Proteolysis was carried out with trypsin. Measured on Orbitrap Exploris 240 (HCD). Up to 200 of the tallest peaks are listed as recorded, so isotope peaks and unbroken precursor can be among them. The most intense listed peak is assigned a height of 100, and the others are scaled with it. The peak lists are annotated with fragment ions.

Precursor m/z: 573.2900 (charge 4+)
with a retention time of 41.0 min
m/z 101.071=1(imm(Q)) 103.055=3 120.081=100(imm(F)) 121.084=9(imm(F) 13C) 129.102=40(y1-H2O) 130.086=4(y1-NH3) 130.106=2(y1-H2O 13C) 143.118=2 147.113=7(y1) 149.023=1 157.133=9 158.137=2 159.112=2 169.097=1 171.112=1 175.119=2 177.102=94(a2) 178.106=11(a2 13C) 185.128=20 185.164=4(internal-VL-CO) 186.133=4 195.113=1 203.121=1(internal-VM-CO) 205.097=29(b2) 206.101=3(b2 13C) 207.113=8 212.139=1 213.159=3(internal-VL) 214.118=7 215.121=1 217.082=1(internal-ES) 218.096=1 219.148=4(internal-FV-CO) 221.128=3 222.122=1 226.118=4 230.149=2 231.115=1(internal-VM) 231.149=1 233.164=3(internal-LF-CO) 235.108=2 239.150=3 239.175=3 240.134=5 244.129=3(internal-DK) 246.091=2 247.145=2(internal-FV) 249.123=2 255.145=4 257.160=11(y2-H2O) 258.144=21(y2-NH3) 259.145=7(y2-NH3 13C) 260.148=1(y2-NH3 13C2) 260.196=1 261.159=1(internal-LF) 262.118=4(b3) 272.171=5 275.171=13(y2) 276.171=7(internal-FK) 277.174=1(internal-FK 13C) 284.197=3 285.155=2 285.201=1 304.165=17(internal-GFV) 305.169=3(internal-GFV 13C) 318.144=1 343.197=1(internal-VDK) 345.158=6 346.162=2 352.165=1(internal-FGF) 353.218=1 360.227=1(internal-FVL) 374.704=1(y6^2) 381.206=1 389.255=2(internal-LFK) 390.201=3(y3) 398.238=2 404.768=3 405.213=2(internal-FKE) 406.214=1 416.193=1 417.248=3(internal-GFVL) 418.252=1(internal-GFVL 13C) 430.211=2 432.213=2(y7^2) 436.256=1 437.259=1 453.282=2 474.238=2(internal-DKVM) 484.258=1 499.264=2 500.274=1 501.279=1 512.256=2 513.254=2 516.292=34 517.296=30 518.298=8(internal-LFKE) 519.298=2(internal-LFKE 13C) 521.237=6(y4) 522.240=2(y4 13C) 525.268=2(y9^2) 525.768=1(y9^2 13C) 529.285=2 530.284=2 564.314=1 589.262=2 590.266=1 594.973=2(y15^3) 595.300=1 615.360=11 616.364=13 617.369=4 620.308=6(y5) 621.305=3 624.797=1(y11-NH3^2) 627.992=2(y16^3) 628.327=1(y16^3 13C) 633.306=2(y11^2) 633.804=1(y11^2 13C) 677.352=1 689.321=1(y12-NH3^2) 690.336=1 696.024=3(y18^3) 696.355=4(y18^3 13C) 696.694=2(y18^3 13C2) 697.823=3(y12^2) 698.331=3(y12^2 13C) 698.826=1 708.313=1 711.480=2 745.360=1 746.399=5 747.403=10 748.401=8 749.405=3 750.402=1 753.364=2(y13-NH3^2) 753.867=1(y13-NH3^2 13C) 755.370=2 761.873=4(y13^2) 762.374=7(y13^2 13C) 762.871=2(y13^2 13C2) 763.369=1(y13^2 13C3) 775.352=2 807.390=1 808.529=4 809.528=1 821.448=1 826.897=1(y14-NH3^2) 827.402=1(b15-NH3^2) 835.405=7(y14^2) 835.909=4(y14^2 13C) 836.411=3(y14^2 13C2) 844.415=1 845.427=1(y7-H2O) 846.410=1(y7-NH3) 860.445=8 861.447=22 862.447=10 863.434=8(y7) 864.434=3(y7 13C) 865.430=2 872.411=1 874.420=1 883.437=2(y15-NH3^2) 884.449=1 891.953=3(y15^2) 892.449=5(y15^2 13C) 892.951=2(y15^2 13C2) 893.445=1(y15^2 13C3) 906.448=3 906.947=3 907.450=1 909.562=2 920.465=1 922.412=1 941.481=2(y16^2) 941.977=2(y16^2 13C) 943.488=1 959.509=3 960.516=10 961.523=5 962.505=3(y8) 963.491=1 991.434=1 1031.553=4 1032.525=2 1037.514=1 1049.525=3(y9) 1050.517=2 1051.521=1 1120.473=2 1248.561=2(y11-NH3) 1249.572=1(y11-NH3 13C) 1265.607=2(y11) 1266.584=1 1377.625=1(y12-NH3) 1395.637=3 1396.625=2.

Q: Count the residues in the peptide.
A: Residues: 20.

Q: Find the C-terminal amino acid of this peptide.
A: Lysine (K)

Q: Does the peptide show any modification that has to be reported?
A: No, none to report.

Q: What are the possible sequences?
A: GFGFVLFKESESVDKVMDQK - 99%

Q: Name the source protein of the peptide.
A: Heterogeneous nuclear ribonucleoprotein D0 (HNRNPD, Q14103), residues 139 to 158.

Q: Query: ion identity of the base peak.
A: mz=120.081; ion=imm(F); description=the immonium ion of phenylalanine

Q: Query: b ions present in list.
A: b2 and b3.

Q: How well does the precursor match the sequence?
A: -1.8 ppm, based on a calculated m/z of 573.2911.